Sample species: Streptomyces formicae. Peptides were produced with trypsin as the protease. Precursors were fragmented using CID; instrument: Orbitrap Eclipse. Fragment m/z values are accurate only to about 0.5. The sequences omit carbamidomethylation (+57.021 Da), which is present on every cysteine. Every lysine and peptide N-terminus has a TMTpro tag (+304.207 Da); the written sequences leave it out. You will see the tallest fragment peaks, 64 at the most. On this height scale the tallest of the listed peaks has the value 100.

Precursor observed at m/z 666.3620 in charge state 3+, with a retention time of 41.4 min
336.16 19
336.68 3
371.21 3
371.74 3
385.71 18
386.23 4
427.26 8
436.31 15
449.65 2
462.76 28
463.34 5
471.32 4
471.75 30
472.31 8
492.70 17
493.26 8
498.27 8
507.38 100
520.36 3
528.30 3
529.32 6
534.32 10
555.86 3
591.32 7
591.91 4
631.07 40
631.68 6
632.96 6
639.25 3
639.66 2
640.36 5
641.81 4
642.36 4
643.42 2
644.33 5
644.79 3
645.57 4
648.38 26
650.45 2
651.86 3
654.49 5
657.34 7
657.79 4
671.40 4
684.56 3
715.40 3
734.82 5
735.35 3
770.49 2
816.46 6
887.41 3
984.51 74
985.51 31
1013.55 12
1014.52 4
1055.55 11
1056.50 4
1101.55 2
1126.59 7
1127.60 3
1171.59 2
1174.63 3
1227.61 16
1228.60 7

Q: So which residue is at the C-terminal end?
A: Arginine [R].

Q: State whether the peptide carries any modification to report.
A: None.

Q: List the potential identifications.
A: TQHVTAAPATADSAPVR
Certainty: 99%

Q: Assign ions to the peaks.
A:
- b7^2, 507.38
- y10, 984.51
- y10 13C, 985.51
- b6^2, 471.75
- b6-18^2, 462.76
- b3^2, 336.16
- b4^2, 385.71
- y10^2, 492.70
- y13, 1227.61
- b5^2, 436.31
- b7, 1013.55
- y11, 1055.55
- b2, 534.32
- b5-18^2, 427.26
- y12, 1126.59
- y13 13C, 1228.60
- b9^2, 591.32
- y5, 529.32
- y8, 816.46
- y6, 644.33
- b3, 671.40
- b7 13C, 1014.52
- b10^2, 641.81
- y11 13C, 1056.50
- y7, 715.40
- y11^2, 528.30
- b8^2, 555.86
- y9, 887.41
- y3, 371.21
- y12 13C, 1127.60
- b4, 770.49

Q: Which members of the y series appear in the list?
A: y3, y5, y6, y7, y8, y9, y10, y11, y12 and y13.

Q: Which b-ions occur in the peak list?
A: b2, b3, b4, b5, b6, b7, b8, b9 and b10.

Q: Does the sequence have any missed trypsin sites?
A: No, none.